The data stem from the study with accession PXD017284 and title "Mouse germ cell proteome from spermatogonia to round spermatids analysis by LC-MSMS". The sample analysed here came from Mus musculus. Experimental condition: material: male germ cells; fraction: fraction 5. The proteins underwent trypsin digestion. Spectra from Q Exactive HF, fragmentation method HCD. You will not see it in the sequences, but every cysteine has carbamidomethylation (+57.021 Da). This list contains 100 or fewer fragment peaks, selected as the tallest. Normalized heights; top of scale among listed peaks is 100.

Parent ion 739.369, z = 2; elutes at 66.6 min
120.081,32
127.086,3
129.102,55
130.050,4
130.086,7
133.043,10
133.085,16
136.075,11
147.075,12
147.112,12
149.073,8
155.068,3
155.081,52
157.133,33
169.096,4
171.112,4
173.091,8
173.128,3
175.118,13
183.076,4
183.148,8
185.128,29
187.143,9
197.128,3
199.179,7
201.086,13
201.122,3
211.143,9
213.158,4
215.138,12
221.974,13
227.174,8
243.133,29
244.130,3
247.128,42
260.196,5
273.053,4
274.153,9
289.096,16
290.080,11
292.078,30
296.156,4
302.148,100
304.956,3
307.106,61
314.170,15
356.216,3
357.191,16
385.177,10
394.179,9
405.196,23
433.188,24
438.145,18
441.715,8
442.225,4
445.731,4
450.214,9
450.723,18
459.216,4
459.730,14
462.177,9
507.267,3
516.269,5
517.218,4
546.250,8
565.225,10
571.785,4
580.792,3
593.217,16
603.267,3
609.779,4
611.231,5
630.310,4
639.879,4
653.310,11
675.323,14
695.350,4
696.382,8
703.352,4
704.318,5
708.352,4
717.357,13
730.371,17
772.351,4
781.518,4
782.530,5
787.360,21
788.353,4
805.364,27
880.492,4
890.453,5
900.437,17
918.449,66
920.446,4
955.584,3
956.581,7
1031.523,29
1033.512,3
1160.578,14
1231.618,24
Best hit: KDGSASGTTLLEALD [confident, 99%]
Elemental formula: C61H104N16O26; Monoisotopic mass: 1476.7308 Da; Bond coverage: 10 of 14; Protein match: Elongation factor 1-alpha 1 (Eef1a1, P10126); Residues: 219-233; Protein's organism: Mus musculus; Precursor neutral mass: 1476.723 Da
Ion assignments:
ion	m/z
b2	244.130
y2	247.128
LEA internal	314.170
LLE internal	356.216
b9-H2O^2	394.179
b10-H2O^2	450.723
b5	459.216
b10^2	459.730
b11-H2O^2	507.267
b11^2	516.269
b6	546.250
b12-H2O^2	571.785
b12^2	580.792
b7	603.267
b8	704.318
parent-H2O^2	730.371
b9-H2O	787.360
b9	805.364
a10	890.453
b10-H2O	900.437
b10	918.449
b11	1031.523
b12	1160.578
b13	1231.618